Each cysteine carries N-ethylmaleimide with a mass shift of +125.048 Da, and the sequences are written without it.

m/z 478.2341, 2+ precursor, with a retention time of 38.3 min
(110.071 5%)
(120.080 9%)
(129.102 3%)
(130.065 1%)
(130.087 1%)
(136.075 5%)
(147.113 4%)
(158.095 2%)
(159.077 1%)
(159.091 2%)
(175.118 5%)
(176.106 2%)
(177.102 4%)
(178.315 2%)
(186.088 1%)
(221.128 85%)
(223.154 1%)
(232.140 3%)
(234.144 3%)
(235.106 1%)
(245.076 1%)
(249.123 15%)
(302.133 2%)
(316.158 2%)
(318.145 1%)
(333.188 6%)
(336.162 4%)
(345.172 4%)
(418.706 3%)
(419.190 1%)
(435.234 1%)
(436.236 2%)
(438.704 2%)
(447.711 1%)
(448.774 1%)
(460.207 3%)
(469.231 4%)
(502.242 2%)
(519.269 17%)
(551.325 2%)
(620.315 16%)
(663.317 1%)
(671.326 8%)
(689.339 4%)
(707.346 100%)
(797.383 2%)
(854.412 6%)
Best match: TFSTWTGR
Posterior probability: 0.99
Mods: none | Cleavages seen: 7 of 7 | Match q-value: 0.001 | Specificity: one end was not made by the enzyme | Stretches of unproven order: none
Peak identities: 707.346 y6; 221.128 a2; 519.269 y4; 620.315 y5; 249.123 b2; 120.080 imm. F; 333.188 y3; 854.412 y7; 175.118 y1; 469.231 parent-H2O 2+; 689.339 y6-H2O; 345.172 y6-H2O 2+; 418.706 y7-H2O 2+; 232.140 y2; 159.091 imm. W; 316.158 y3-NH3; 502.242 y4-NH3; 419.190 b4-H2O; 159.077 internal TG; 318.145 b3-H2O; 235.106 internal FS

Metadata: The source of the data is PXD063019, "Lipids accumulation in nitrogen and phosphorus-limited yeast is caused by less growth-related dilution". The study's record names Yarrowia lipolytica and Rhodotorula toruloides. The sample: strain: IFO0880; material: cells; method: label-free data-dependent acquisition, Orbitrap Fusion Lumos. Cleavage enzyme: trypsin. Fragmented using HCD.